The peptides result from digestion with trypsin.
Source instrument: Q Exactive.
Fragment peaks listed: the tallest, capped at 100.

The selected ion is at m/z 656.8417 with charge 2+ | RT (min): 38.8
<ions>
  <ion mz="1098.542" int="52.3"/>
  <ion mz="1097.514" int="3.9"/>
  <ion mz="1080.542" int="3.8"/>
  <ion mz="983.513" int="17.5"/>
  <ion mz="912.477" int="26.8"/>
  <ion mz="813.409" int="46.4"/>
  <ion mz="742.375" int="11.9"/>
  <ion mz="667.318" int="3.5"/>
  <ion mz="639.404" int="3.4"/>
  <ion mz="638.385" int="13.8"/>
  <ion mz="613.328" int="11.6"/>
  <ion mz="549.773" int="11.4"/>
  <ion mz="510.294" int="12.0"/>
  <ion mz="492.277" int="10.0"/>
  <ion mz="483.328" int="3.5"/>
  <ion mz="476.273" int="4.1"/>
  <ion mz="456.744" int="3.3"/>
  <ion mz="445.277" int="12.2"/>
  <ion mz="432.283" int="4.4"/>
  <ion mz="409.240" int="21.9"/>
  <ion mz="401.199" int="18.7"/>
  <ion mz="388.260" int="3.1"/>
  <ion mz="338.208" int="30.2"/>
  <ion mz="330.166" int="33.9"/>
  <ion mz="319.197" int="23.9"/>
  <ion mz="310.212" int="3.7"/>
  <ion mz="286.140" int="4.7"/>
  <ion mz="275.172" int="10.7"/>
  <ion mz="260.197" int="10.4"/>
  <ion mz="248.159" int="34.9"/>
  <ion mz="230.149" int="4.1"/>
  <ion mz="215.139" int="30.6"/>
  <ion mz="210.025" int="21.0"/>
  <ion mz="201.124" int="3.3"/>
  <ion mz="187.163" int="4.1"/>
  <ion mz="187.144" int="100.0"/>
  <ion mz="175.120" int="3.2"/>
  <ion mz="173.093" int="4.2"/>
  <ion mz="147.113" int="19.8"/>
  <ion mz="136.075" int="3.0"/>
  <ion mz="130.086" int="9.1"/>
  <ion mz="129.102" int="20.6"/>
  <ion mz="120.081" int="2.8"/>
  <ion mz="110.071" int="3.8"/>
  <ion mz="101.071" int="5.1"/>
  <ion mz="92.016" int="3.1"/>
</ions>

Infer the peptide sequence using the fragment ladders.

At charge 2+, a precursor m/z of 656.8417 gives a neutral mass of 1311.669 Da.

In the y series, reading runs from the C-terminus and begins at water plus a proton (19.018):
y1 147.113: +128.095 = K
y2 260.197: +113.084 = L/I
y4 476.273: +216.076 = possibly D + T, or E + S
y5 613.328: +137.055 = H
y6 742.375: +129.047 = E
y7 813.409: +71.034 = A
y8 912.477: +99.068 = V
y9 983.513: +71.036 = A
y10 1098.542: +115.029 = D
MH+ minus the last y ion: 214.13 = possibly L/I + T

From a start of one proton (1.007), the b ions read from the N-terminal end:
b2 215.139: +214.132 = possibly L/I + T
b3 330.166: +115.027 = D
b4 401.199: +71.033 = A

Partial sequence: [gap 214.132]DAVAEH[gap 216.076]LK. Read L as L or I.

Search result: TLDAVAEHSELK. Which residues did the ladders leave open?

214.132 = TL (calculated 214.132)
216.076 = SE (calculated 216.075)
Peptide mass: 1311.667 Da (calculated).

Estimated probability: 99%
Ions assigned:
m/z 187.144: a2
m/z 1098.542: y10
m/z 813.409: y7
m/z 330.166: b3
m/z 215.139: b2
m/z 912.477: y8
m/z 129.102: y1-H2O
m/z 147.113: y1
m/z 401.199: b4
m/z 983.513: y9
m/z 742.375: y6
m/z 613.328: y5
m/z 549.773: y10++
m/z 260.197: y2
m/z 130.086: y1-NH3
m/z 286.140: DAV internal
m/z 476.273: y4
m/z 1080.542: y10-H2O
m/z 110.071: imm(H)
m/z 456.744: y8++